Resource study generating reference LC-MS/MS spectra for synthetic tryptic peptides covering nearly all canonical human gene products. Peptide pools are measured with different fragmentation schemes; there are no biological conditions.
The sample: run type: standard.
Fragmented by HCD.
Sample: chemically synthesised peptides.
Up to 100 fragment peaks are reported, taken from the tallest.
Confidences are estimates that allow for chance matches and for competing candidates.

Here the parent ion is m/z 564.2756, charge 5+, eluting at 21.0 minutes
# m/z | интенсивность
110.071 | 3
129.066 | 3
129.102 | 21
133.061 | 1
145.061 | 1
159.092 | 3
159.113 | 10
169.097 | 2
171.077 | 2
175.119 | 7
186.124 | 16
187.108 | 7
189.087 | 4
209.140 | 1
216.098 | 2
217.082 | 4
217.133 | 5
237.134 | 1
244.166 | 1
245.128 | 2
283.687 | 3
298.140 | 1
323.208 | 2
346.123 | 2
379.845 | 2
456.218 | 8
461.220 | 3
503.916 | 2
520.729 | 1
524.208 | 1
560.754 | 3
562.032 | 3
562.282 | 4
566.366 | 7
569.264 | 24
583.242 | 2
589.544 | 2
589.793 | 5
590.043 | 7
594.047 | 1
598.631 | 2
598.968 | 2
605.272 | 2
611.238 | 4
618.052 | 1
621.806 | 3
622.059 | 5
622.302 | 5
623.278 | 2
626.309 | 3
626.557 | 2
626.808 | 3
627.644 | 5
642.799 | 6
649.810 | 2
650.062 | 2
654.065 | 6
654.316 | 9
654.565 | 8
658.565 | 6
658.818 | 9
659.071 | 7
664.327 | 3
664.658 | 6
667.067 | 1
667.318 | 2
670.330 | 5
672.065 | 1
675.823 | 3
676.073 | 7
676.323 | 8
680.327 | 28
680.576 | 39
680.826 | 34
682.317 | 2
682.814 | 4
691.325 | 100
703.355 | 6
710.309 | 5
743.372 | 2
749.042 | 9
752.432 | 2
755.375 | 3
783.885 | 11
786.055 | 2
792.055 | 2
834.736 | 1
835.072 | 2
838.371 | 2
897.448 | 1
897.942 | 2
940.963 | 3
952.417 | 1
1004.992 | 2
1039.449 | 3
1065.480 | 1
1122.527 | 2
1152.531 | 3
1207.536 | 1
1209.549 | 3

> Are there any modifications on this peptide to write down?
Yes, specifically carbamidomethylation on C23.

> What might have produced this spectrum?
VSEEQHVQSGGLGKPFPEGERPC(cam)HR
Est. probability: 99%
Next best: none found

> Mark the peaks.
immonium H at 110.071, int SG at 145.061, a2 at 159.113, b2-18 at 169.097, y1 at 175.119, int GK at 186.124, b2 at 187.108, int SE-28 at 189.087, int HV-28 at 209.140, int QS at 216.098, int SE at 217.082, int PF-28 at 217.133, int HV at 237.134, int PF at 245.128, b3-18 at 298.140, int SEE at 346.123, y9^3+ at 379.845, y7^2+ at 456.218, y11^3+ at 461.220, y12^3+ at 503.916, int EEQH at 524.208, b11-18^2+ at 560.754, y4 at 569.264, y16^3+ at 598.631, y16^3+ iso1 at 598.968, b12^2+ at 626.309, b12^2+ iso1 at 626.808, y17^3+ at 627.644, y10^2+ at 642.799, y18^3+ at 670.330, y11-18^2+ at 682.317, y11-17^2+ at 682.814, y11^2+ at 691.325, y19^3+ at 703.355, b6 at 710.309, y20^3+ at 749.042, y12^2+ at 755.375, y13^2+ at 783.885, y22^3+ at 834.736, y22^3+ iso1 at 835.072, y16^2+ at 897.448, y16^2+ iso1 at 897.942, y17^2+ at 940.963, y18^2+ at 1004.992